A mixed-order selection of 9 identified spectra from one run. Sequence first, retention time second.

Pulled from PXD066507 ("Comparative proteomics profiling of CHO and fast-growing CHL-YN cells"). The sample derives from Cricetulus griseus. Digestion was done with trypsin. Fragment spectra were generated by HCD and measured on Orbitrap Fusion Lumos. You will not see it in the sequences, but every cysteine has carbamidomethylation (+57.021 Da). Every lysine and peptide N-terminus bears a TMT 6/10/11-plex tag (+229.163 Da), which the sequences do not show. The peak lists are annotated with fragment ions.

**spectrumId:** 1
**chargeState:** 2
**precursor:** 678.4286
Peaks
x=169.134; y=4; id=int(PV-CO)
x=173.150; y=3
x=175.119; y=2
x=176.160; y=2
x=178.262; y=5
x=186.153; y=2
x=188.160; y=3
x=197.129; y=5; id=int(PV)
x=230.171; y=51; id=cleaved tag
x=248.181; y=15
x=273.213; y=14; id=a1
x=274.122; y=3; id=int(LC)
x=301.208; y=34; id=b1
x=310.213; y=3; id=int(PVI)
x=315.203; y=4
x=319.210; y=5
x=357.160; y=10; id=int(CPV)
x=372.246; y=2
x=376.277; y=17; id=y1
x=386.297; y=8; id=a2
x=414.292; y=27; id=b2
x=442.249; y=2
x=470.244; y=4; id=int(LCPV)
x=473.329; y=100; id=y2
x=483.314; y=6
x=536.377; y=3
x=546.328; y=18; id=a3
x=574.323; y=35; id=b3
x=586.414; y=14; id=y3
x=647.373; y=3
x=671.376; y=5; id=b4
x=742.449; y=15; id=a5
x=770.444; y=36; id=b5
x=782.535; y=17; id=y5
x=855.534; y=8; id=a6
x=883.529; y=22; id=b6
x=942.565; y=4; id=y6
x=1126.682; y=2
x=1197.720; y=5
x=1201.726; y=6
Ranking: {"ALCPVIPK": "99%"}
Recorded at 54.8 min

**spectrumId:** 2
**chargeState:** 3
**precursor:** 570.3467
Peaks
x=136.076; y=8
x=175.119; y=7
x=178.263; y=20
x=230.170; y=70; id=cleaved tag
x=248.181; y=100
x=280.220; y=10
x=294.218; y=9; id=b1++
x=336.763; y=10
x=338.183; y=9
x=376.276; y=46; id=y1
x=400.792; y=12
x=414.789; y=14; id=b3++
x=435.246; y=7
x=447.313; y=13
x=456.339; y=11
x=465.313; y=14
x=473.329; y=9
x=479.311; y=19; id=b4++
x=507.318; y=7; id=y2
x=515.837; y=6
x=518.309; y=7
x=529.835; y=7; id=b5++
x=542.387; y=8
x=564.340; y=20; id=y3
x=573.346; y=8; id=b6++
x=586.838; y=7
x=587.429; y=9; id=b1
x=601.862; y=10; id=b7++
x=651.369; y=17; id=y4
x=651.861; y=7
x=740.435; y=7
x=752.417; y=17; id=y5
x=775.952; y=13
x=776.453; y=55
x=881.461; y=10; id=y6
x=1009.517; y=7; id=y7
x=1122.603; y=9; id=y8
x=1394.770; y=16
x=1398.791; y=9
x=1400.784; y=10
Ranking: {"KLQETSGMK": "99%"}
Recorded at 37.8 min

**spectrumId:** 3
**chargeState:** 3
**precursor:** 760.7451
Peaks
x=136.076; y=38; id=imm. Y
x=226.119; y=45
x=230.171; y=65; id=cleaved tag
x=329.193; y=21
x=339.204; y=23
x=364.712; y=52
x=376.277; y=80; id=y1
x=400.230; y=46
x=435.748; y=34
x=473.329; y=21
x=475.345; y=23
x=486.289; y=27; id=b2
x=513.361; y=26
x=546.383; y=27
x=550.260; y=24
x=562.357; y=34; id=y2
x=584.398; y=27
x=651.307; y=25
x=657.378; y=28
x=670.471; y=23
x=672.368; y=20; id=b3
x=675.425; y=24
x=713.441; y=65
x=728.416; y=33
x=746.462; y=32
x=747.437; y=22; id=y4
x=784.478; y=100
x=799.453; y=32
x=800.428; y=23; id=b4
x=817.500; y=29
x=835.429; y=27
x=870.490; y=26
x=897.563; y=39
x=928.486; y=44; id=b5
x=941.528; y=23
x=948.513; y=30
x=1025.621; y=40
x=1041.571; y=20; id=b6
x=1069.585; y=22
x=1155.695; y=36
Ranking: {"QQWQQLYDTLNAWK": "99%"}
Probably co-isolated: ALVAEALQVPQLAAEAVK/3 at m/z 760.46, with y2 475.35, b3 513.36, y3 546.38, b4 584.40, y4 675.43, b5 713.44, y5 746.46, b6 784.48, y6 817.50, b7 897.56, b8 1025.62, y9 1155.70
Recorded at 78.4 min

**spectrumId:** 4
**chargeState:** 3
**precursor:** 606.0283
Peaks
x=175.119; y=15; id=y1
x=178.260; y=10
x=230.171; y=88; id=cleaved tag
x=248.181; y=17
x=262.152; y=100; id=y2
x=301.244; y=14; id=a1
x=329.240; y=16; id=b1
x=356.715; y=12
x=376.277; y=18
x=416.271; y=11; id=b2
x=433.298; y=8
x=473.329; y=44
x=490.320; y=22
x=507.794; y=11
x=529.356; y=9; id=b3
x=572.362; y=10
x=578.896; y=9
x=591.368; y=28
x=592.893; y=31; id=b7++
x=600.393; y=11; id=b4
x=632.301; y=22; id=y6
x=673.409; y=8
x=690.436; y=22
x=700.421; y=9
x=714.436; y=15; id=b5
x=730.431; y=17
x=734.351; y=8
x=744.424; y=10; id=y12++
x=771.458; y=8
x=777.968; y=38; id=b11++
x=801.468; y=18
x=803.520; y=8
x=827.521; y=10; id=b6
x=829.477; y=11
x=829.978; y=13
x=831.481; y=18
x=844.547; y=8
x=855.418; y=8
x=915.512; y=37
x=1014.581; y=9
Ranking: {"VSLANLKPSADSR": "99%"}
Recorded at 52.8 min

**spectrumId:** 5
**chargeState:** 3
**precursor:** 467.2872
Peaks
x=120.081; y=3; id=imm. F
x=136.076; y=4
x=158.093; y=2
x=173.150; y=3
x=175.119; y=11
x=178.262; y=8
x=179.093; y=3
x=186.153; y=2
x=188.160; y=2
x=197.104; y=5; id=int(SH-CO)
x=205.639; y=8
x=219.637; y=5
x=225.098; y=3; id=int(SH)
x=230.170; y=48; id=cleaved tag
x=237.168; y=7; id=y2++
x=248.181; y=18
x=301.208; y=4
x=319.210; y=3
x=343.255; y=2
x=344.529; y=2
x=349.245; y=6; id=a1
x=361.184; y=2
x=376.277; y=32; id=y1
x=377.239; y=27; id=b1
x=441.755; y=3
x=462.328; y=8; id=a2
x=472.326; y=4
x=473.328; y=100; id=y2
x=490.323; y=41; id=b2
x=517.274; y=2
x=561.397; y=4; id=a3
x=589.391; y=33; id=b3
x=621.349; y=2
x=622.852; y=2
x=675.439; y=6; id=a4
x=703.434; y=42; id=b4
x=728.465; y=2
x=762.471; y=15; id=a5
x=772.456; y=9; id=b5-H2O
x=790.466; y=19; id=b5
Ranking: {"FIVNSHPK": "99%"}
Recorded at 42.7 min

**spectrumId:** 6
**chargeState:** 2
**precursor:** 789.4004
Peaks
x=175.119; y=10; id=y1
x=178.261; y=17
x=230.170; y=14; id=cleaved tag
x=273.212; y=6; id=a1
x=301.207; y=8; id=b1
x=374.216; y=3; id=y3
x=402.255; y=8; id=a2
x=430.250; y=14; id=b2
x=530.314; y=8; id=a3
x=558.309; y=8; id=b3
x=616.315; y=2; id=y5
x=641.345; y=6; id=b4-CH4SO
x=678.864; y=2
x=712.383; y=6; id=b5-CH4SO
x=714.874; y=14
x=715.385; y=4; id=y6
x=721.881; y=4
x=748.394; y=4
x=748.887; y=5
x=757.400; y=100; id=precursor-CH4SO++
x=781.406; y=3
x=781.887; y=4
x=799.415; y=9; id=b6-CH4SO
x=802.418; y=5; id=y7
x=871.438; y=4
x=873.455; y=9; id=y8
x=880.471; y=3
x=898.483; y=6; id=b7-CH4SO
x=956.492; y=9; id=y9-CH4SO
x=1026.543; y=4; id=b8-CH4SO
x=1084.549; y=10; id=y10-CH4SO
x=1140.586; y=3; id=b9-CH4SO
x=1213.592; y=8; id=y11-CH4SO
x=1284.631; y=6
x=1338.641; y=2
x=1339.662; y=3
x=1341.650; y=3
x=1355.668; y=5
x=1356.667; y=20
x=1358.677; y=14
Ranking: {"AEQM[Oxidation]ASVQNAQR": "99%"}
Recorded at 20.7 min

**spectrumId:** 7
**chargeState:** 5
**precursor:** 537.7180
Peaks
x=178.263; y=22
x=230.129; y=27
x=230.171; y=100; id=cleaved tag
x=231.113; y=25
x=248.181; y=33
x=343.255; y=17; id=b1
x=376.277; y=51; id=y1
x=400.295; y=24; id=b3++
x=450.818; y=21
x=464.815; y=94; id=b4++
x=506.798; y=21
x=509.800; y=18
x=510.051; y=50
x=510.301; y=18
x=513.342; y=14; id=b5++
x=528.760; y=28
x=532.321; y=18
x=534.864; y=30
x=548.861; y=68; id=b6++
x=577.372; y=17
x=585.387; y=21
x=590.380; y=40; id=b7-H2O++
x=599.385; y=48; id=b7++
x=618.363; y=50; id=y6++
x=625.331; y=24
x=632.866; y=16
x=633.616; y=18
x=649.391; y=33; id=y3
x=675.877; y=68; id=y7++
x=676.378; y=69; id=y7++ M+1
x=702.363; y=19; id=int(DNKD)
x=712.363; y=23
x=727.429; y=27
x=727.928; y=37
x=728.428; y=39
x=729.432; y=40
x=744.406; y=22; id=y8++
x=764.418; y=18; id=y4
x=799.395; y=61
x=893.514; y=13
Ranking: {"IVKEPATHDNKDICK": "99%"}
Recorded at 38.2 min

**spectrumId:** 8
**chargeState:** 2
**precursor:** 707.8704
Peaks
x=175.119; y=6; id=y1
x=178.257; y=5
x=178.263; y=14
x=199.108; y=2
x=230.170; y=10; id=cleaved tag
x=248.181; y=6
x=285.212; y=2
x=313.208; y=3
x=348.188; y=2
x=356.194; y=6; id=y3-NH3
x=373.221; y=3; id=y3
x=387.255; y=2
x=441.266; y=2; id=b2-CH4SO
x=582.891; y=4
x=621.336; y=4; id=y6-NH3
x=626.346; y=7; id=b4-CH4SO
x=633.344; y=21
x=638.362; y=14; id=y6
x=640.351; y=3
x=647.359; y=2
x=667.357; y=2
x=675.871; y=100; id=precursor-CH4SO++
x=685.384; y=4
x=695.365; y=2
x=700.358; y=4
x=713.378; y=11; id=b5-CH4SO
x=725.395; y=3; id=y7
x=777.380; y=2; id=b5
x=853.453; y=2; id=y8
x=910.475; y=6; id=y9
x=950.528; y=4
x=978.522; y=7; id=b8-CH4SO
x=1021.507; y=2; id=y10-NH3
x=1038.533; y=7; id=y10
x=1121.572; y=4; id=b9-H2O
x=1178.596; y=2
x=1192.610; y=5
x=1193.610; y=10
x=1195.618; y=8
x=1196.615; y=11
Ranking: {"M[Oxidation]QGQSPPAPTR": "99%"}
Recorded at 19.2 min

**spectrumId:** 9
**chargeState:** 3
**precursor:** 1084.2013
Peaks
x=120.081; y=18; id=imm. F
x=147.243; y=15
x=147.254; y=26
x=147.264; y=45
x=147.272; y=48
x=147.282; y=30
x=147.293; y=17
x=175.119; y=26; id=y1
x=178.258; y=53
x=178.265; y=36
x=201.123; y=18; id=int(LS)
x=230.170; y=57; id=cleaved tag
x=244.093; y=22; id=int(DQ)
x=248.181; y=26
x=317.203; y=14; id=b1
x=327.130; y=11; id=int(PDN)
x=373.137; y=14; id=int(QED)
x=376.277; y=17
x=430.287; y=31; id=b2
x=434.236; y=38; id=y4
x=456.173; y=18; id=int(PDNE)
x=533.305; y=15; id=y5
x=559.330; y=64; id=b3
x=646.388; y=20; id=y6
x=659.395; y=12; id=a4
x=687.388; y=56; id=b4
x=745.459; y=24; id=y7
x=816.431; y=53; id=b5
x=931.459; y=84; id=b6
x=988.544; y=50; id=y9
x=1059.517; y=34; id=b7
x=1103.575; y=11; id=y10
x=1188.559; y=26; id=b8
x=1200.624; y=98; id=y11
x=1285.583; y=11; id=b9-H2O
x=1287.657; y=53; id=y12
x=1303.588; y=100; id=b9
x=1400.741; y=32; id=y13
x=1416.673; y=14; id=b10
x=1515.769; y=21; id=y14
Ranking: {"SLEQEDQEDITAFDLSPDNEVLVTASR": "99%"}
Recorded at 68.7 min